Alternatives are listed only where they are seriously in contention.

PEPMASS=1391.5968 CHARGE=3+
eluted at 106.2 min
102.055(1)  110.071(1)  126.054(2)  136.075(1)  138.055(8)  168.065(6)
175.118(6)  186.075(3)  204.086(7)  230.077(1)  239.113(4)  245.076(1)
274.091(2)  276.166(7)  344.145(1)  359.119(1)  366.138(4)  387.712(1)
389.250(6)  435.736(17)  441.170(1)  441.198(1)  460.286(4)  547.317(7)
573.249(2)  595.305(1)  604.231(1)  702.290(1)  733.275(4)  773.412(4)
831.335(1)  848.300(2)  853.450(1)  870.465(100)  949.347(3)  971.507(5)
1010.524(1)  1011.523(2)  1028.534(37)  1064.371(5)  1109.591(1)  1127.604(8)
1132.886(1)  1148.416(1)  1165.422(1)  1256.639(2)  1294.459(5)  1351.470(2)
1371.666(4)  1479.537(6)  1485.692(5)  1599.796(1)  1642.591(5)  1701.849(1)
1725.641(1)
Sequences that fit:
  HTSDYEDTDTEGGAYTDQELDETLNDEVGTPPESAITR picked at isotope +1, low
  HTSDYEDTDTEGGAYTDQ[Deamidated]ELDETLNDEVGTPPESAITR, very low
  HTSDYEDTDTEGGAYTDQELDETLN[Deamidated]DEVGTPPESAITR, very low
Protein match: Tight junction protein 1 (TJP1, Q07157); Residues: 839-876; Protein's organism: Homo sapiens; Neutral mass: 4171.769 Da (M+1 peak)
Assignments, assuming the first: Imm-E (102.055); Imm-H (110.071); Imm-Y (136.075); y1 (175.118); int(ND) (230.077); b2 (239.113); int(ED) (245.076); y2 (276.166); int(DEV) (344.145); int(NDE) (359.119); y3 (389.250); y8(2+) (435.736); b4 (441.170); y4 (460.286); y5 (547.317); int(PPESAI) (595.305); b5 (604.231); b6 (733.275); y7 (773.412); b7 (848.300); y8-NH3 (853.450); y8 (870.465); b8 (949.347); y9 (971.507); y10-H2O (1010.524); y10-H2O+i (1011.523); y10 (1028.534); b9 (1064.371); y11-H2O (1109.591); y11 (1127.604); b10 (1165.422); y12 (1256.639); b11 (1294.459); b12 (1351.470); y13 (1371.666); b14 (1479.537); y14 (1485.692); b15 (1642.591); b16-H2O (1725.641)

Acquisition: The sample comes from Homo sapiens. Sample details: method: strong cation exchange fractionation; extract: strong cation exchange peptide fraction; fraction: SCX fraction 3. Proteolytic enzyme: trypsin. Dissociation method: HCD.